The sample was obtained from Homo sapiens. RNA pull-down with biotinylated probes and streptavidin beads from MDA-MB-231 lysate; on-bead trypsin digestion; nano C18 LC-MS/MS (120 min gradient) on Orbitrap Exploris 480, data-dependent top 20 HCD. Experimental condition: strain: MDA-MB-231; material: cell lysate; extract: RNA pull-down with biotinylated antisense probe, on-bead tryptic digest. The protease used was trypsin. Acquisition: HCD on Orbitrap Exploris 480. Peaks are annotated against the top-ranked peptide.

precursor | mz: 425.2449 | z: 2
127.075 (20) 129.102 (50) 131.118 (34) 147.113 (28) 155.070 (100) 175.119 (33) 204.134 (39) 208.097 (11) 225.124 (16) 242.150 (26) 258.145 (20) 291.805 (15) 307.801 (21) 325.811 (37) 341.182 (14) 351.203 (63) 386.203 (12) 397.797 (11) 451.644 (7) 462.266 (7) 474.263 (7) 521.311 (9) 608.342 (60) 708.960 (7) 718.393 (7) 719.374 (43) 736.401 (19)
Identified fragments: y1 (147.113), y2 (204.134), y3 (351.203), y5 (521.311), y6 (608.342), y7 (736.401), b2 (242.150), b4 (386.203), y1-18 (129.102), y7-18 (718.393), y7-17 (719.374), b2-17 (225.124), int SGI (258.145)
Proposed peptide: IQSGIFGK (secure)
Mods: none
Elemental formula: C39H64N10O11
Theoretical neutral mass: 848.4756 Da
Precursor error: -0.4 ppm
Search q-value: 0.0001
Protein's organism: Homo sapiens